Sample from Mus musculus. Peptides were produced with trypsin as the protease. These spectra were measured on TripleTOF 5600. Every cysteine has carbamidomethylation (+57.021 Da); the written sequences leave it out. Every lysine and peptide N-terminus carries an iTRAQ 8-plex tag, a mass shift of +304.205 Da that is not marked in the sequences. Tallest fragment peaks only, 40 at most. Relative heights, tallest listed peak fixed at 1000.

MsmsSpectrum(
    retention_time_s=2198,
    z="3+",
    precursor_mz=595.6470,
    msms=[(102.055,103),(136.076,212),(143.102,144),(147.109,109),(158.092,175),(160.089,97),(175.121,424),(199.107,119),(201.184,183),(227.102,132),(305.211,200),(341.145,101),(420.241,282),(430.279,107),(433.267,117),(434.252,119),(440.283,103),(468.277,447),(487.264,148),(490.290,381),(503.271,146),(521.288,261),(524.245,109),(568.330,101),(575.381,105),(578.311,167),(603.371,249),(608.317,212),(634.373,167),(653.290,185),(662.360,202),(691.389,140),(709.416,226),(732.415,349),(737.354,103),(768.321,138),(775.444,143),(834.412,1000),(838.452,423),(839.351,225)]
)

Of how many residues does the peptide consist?
12 residues in total.

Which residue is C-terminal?
Residue: arginine (R).

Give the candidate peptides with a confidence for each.
YQLEIPENFATR
Estimated confidence: 0.90

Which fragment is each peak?
102.055 (imm. E); 136.076 (imm. Y); 158.092 (y1-NH3); 175.121 (y1); 199.107 (internal PE-CO); 227.102 (internal PE); 305.211 (whole tag); 341.145 (internal PEN); 440.283 (a1); 468.277 (b1); 568.330 (a2); 608.317 (y5); 709.416 (b3); 737.354 (y6); 834.412 (y7); 838.452 (b4)

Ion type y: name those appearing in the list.
y1, y5, y6 and y7.

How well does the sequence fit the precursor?
theoretical_mz=595.6543; error=-12.3 ppm.